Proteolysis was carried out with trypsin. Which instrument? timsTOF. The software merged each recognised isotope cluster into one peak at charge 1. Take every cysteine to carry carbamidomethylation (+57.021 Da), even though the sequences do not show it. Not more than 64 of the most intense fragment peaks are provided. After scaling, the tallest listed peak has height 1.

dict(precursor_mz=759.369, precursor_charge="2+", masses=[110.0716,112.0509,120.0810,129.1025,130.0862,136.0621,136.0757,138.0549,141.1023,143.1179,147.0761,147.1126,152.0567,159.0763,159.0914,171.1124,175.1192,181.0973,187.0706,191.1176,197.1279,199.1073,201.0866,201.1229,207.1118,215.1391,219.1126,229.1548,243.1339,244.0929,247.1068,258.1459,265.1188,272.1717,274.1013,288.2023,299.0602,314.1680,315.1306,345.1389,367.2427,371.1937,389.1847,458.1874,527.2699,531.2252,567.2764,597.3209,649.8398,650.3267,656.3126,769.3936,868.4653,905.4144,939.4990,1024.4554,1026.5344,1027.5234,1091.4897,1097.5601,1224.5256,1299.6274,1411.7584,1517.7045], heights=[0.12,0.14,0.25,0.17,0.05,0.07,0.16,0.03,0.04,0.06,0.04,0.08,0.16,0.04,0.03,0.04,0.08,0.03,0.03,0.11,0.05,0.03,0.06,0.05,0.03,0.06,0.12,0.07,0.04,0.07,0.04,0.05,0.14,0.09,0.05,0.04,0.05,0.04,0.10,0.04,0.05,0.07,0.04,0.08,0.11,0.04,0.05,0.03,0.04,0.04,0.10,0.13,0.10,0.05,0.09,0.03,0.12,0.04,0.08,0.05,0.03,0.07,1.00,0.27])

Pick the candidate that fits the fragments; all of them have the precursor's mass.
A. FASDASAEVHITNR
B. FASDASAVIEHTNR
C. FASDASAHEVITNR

Choice B, FASDASAVIEHTNR. b and y ions matched: 8 for A, 11 for B and 8 for C.

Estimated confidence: 99%
What each peak is: 110.0716 (imm(H)); 120.0810 (imm(F)); 175.1192 (y1); 191.1176 (a2); 219.1126 (b2); 258.1459 (internal SAV); 274.1013 (internal ASD); 345.1389 (internal ASDA); 527.2699 (y4); 650.3267 (y12(2+)); 656.3126 (y5); 769.3936 (y6); 868.4653 (y7); 939.4990 (y8); 1026.5344 (y9); 1097.5601 (y10); 1299.6274 (y12)